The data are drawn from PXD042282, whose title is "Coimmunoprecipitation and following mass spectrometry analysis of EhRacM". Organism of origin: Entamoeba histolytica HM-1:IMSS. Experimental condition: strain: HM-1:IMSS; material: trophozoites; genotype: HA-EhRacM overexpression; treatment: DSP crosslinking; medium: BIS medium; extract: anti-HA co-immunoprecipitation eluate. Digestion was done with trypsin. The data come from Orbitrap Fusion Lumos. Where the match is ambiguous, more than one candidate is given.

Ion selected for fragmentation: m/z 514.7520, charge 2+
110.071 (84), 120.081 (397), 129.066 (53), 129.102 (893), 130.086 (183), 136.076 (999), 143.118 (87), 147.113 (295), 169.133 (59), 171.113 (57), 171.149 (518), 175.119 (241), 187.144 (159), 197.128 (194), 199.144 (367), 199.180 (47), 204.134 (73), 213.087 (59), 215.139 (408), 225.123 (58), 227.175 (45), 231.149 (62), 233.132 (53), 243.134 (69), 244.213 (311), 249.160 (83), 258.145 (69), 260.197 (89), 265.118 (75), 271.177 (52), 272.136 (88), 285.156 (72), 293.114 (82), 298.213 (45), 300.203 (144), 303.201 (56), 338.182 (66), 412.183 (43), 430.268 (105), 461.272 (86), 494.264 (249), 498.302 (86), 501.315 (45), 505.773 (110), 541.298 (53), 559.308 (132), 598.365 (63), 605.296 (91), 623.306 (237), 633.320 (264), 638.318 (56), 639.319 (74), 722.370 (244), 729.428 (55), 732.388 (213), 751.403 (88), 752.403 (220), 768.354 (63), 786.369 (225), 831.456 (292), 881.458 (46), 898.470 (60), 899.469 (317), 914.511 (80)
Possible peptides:
- ELYESM[+15.9949]LK (very high, 99%)
Modifications: oxidation on M6 | Formula: C45H73N9O16S | Monoisotopic mass: 1027.4896 Da | Precursor mass error: -0.1 ppm | Matched intensity: 42% | Backbone bonds with an ion: 5 of 7 | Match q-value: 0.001
Peaks accounted for:
129.10: y(1)-H2O
130.09: y(1)-NH3
136.08: Y immonium
147.11: y(1)
215.14: a(2)
225.12: b(2)-H2O
243.13: b(2)
260.20: y(2)
430.27: y(4)-CH4SO
494.26: y(4)
559.31: y(5)-CH4SO
605.30: y(5)-H2O
623.31: y(5)
722.37: y(6)-CH4SO
768.35: y(6)-H2O
786.37: y(6)